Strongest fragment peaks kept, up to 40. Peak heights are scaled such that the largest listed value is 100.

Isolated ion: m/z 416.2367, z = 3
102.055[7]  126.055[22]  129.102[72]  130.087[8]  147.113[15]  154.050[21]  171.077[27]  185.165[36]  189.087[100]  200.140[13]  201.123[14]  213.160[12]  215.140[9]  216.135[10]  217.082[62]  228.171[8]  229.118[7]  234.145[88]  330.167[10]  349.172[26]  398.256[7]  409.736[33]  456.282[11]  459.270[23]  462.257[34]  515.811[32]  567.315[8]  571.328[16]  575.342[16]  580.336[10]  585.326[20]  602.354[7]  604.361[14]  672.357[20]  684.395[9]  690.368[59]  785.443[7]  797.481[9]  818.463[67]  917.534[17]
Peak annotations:
102.06 → imm(E)
129.10 → y1-H2O
130.09 → y1-NH3
147.11 → y1
185.17 → internal-IV-CO
189.09 → a2
201.12 → internal-DI-CO
213.16 → internal-IV
216.14 → y2-H2O
217.08 → b2
228.17 → internal-VK
229.12 → internal-DI
234.15 → y2
330.17 → b3
349.17 → y3
409.74 → y7^2
456.28 → internal-IVKD
459.27 → y8^2
462.26 → y4
515.81 → y9^2
571.33 → y10-H2O^2
575.34 → y5
580.34 → y10^2
672.36 → b6
690.37 → y6
785.44 → b7
818.46 → y7
917.53 → y8
Best hit: SEIVKDILDSK
ID confidence: 0.99
Modified residues: none | Formula: C54H95N13O20 | Calculated monoisotopic mass: 1245.6816 Da | Precursor mass error: +5.3 ppm | Matched intensity: 83% | Bond coverage: 10 of 10 | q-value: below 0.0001 | Order taken from the database: none

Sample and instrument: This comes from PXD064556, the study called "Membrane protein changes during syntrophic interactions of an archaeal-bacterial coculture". Organisms in this study: Nitratidesulfovibrio vulgaris str. Hildenborough and Methanococcus maripaludis S2. Sample conditions: treatment: monoculture; material: whole cells; medium: CCMA medium, anaerobic, 37 °C; time: stationary phase. The protease here was trypsin. The mass spectrometer used was Orbitrap Exploris 480, with HCD as the fragmentation method.